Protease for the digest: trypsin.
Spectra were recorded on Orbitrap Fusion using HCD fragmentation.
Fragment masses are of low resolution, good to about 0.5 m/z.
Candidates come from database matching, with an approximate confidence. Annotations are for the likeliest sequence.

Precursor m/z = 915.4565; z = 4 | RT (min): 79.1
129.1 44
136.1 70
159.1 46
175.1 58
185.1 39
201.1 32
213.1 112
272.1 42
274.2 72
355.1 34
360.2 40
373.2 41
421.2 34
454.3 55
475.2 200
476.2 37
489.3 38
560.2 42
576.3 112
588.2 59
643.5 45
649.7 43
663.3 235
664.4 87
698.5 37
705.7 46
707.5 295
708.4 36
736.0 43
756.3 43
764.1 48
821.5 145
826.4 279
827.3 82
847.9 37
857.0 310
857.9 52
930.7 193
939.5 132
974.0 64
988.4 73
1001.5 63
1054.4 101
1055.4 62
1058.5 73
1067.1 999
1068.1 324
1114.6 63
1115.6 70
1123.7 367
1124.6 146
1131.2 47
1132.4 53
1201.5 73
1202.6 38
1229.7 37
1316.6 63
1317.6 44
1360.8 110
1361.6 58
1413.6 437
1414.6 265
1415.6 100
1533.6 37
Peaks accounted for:
- 136.1: immonium Y
- 159.1: b2
- 175.1: y1
- 272.1: b3
- 274.2: y2
- 355.1: b4-H2O
- 373.2: b4
- 454.3: b5-H2O
- 489.3: y4
- 576.3: y5
- 663.3: y6
- 664.4: y6 M+1
- 707.5: y12²⁺
- 736.0: b14²⁺
- 821.5: b16²⁺ or y14²⁺
- 826.4: y7
- 827.3: y7 M+1
- 857.0: b17²⁺ or y15²⁺
- 930.7: b18²⁺
- 939.5: y8
- 1001.5: b10
- 1054.4: y9
- 1067.1: b21²⁺
- 1114.6: b22-H2O²⁺
- 1123.7: b22²⁺
- 1201.5: y10
- 1202.6: y10 M+1
- 1229.7: b24²⁺
- 1316.6: y11
- 1317.6: y11 M+1
- 1360.8: b26²⁺
- 1413.6: y12
- 1414.6: y12 M+1
Top hit: TGITVKGTQDARELGNAFSADIPDFDLYSSNTVR - 0.99
Chemical formula: C158H248N44O56 | Mass error: +1.6 ppm | Bond coverage: 18 of 33 | Measured neutral mass: 3657.797 Da | Order not fixed by the main ion series: T1-G2, V5-D10, A11-L14, G15-F18, S19-D21, N31-T32